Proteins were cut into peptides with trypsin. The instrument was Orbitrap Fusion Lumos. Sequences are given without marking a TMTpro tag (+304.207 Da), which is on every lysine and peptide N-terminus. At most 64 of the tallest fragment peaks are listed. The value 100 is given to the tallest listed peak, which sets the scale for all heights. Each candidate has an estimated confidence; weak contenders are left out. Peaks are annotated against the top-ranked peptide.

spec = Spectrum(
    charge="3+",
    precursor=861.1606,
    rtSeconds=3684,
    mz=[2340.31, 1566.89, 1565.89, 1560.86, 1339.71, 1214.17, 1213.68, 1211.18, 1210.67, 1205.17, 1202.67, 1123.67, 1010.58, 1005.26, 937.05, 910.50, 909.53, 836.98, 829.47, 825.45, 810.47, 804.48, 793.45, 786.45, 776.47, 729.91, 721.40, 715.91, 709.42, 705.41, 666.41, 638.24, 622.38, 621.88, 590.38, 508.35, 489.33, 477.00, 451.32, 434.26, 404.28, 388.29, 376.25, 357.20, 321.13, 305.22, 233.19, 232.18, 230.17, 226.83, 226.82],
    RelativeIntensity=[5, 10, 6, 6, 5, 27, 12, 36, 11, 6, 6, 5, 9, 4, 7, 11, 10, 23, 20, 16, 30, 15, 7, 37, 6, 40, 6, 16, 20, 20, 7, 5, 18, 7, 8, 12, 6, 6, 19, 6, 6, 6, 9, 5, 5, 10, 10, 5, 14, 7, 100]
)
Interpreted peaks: 451.32 (y1), 508.35 (y2), 622.38 (y3), 709.42 (y4), 810.47 (y5), 909.53 (y6), 1010.58 (y7), 1123.67 (y8), 434.26 (b1), 621.88 (b6++), 729.91 (b8++), 786.45 (b9++), 836.98 (b10++), 793.45 (y5-NH3), 721.40 (b8-NH3++), 305.22 (tag ion)
Matches:
1. EAKGFTSEITVTSNGK (confident)
Elemental formula: C95[13C]21H192N22[15N]6O36
Monoisotopic mass: 2580.4581 Da
Error: +0.7 ppm
Explained intensity: 37%
Bonds covered: 10 of 15
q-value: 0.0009
Observed mass: 2580.460 Da
Residues whose order the peaks leave open: A2-T6, S7-E8